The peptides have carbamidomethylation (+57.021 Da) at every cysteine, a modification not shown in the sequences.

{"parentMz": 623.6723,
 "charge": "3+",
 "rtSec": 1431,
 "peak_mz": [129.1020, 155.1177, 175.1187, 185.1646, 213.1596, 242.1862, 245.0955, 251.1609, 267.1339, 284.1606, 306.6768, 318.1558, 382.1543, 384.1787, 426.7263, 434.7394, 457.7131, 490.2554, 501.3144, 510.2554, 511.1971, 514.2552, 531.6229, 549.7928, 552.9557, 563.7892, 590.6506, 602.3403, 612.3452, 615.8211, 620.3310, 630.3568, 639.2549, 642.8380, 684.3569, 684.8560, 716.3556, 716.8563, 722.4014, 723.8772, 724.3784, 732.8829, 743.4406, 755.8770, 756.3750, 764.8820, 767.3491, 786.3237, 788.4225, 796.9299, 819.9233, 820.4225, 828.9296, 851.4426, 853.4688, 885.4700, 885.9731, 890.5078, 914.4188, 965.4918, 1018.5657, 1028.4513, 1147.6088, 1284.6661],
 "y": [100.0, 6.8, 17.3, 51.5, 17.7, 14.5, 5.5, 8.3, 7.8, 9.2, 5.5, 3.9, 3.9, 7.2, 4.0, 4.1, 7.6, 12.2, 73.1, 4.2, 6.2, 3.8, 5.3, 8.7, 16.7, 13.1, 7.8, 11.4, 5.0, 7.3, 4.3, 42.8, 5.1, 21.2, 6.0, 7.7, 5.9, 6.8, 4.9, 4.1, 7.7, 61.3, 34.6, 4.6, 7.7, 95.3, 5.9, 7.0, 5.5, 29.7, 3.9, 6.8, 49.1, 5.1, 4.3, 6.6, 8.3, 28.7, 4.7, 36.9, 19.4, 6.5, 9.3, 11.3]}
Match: VLKPM[Oxidation]HEQFIEPTKR (prob. 99%)
PTMs: oxidation on M5; Elemental formula: C84H137N23O23S; Theoretical neutral mass: 1867.9978 Da; Precursor mass error: -1.5 ppm; Explained intensity: 77%; Bonds covered: 12 of 14; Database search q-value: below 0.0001; From protein: Uridine kinase (udk, A0A2G9IEV2); Residues: 164-178; Species: Prevotella intermedia; Observed mass: 1867.995 Da
Interpreted peaks:
y1 +R 175.1187
y4 +PTK 501.3144
y4²⁺ 251.1609
y5 +E 630.3568
y6 +I 743.4406
y7 +F 890.5078
y8 +Q 1018.5657
y9 +E 1147.6088
y10 +H 1284.6661
y10²⁺ 642.8380
y11²⁺ +M[Oxidation] 716.3556
y12²⁺ +P 764.8820
y12³⁺ 510.2554
y13²⁺ +K 828.9296
y13³⁺ 552.9557
y14²⁺ +L 885.4700
y14³⁺ 590.6506
b2 +VL 213.1596
b6 722.4014
b7 +E 851.4426
b8²⁺ +Q 490.2554
b9²⁺ +F 563.7892
b10²⁺ +I 620.3310
b11²⁺ +E 684.8560
y5-H2O 612.3452
y5-H2O²⁺ 306.6768
y11-CH4SO²⁺ 684.3569
y12-CH4SO²⁺ 732.8829
y12-H2O²⁺ 755.8770
y12-NH3²⁺ 756.3750
y13-CH4SO²⁺ 796.9299
y13-H2O²⁺ 819.9233
y13-NH3²⁺ 820.4225
y14-CH4SO²⁺ 853.4688
b12-H2O²⁺ 724.3784
a2 185.1646
precursor-CH4SO³⁺ 602.3403
int(LK) 242.1862
int(PM[Oxidation]) 245.0955
int(PM[Oxidation]H) 382.1543
int(PM[Oxidation]HE) 511.1971
int(PM[Oxidation]HEQ) 639.2549
int(PM[Oxidation]HEQF) 786.3237
y11²⁺ 13C 716.8563
y14²⁺ 13C 885.9731

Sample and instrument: Species of origin: Prevotella intermedia ATCC 25611 = DSM 20706. Recorded for this sample: strain: ATCC 25611. The digest was prepared with trypsin. MS/MS acquired on Orbitrap Fusion Lumos.